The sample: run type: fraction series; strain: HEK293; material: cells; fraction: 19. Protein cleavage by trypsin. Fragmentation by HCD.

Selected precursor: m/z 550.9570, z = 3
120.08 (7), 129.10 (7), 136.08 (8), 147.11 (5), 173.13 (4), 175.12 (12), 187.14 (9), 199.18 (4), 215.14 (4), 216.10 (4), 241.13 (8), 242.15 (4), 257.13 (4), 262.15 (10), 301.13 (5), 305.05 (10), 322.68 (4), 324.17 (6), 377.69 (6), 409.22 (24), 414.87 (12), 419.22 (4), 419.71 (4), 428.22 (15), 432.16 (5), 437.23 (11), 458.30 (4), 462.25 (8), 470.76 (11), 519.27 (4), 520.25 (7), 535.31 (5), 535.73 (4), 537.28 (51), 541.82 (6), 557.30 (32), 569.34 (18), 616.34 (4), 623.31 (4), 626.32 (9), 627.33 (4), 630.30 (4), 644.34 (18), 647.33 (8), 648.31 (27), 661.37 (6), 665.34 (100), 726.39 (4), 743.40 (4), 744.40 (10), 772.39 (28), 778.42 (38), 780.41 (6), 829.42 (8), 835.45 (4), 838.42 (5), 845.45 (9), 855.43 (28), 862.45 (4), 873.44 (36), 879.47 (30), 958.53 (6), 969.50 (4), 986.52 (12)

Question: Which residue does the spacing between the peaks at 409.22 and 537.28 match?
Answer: That is a gap of 128.06, so it matches glutamine (Q) (residue mass 128.06).

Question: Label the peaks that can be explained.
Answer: y1 +R (175.12); y2 +S (262.15); y3 +F (409.22); y4 +Q (537.28); y5 +Q (665.34); y6 +L (778.42); y7 +T (879.47); b7 (772.39); b8 +T (873.44); b8++ (437.23); b9 +L (986.52); y4-H2O (519.27); y4-NH3 (520.25); y5-H2O (647.33); y5-NH3 (648.31); y5-H2O++ (324.17); y7-NH3 (862.45); b6-H2O (626.32); b7-H2O++ (377.69); b8-H2O (855.43); b8-H2O++ (428.22); b9-NH3 (969.50); a9 (958.53); int(TL-CO) (187.14); int(TL) (215.14); int(SQ) (216.10); int(LQ) (242.15); int(QQ) (257.13); imm(F) (120.08)

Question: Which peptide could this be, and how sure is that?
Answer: (+42.01)-SKLGESQTLQQFSR, probability 90%

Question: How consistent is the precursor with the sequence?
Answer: The calculated m/z is 550.9530, so the error is +7.2 ppm.

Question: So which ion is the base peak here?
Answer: The ion y5 gives the peak at m/z 665.34; it corresponds to the last 5 residues (QQFSR), charge 1+.

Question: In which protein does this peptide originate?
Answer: Spectrin alpha chain, non-erythrocytic 1 (SPTAN1, Q13813), residues 1545 to 1558.

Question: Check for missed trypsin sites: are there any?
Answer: 1 altogether: after K2.